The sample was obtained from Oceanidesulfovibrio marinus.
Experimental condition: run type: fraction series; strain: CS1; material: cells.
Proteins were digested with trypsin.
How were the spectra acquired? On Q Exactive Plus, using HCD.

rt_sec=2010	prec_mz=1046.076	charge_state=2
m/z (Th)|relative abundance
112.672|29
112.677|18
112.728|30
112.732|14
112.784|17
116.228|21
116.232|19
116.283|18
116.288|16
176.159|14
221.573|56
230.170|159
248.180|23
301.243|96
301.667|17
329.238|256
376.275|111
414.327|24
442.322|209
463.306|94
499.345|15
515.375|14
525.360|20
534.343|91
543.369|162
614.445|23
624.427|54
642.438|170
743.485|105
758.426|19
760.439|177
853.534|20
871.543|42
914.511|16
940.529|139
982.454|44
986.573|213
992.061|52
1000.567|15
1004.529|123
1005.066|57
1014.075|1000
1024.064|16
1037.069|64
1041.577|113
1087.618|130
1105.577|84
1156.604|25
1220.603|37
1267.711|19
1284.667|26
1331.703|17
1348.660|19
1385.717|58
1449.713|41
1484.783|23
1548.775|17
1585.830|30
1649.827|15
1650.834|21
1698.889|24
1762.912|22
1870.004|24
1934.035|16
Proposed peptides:
* [+229.1629]-VITVTQDTPM[+15.9949]PEASK[+229.1629] (confidence 98%)
PTMs: a TMT 6/10/11-plex tag on the N-terminus, oxidation on M10 and a TMT 6/10/11-plex tag on K15
Taxon: Oceanidesulfovibrio marinus
Specificity: one end was not made by the enzyme
Annotated peaks:
m/z 230.170: intact tag
m/z 301.243: a1
m/z 329.238: b1
m/z 376.275: y1
m/z 414.327: a2
m/z 442.322: b2
m/z 463.306: y2
m/z 515.375: a3
m/z 525.360: b3-18
m/z 534.343: y3
m/z 543.369: b3
m/z 614.445: a4
m/z 624.427: b4-18
m/z 642.438: b4
m/z 743.485: b5
m/z 760.439: y5
m/z 853.534: b6-18
m/z 871.543: b6
m/z 940.529: y7-64
m/z 986.573: b7
m/z 1004.529: y7
m/z 1014.075: p-64^2+
m/z 1037.069: p-18^2+
m/z 1041.577: y8-64
m/z 1087.618: b8
m/z 1105.577: y8
m/z 1156.604: y9-64
m/z 1220.603: y9
m/z 1267.711: b10-64
m/z 1284.667: y10-64
m/z 1331.703: b10
m/z 1348.660: y10
m/z 1385.717: y11-64
m/z 1449.713: y11
m/z 1484.783: y12-64
m/z 1548.775: y12
m/z 1585.830: y13-64
m/z 1649.827: y13
m/z 1650.834: y13 M+1
m/z 1762.912: y14